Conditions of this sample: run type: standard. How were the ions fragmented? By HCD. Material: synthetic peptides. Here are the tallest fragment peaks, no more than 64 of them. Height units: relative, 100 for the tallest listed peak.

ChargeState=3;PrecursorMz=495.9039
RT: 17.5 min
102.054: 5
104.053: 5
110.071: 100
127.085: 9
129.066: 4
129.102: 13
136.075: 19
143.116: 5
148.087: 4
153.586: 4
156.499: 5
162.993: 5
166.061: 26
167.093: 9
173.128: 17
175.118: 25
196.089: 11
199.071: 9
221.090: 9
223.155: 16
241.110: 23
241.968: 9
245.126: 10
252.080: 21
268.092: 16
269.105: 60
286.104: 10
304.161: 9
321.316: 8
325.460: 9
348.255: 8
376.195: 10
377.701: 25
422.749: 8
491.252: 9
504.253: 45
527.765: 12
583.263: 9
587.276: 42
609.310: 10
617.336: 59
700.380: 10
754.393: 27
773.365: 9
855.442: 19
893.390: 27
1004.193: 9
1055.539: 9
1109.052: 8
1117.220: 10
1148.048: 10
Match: MHYGAATHIQNSR, probability 99%
PTMs: none
Elemental formula: C62H96N22O19S
Calculated mass: 1484.6943 Da
Mass error: -3.0 ppm
Matched intensity: 54%
Bonds covered: 8 of 12
Fragment annotation:
104.05: Imm-M
110.07: Imm-H
129.07: internal GA
136.08: Imm-Y
175.12: y1+
221.09: internal YG
241.11: a2+
245.13: y2-NH3+
269.11: b2+
376.20: y3+
377.70: y6++
504.25: y4+
527.77: y10++
609.31: y11++
617.34: y5+
754.39: y6+
855.44: y7+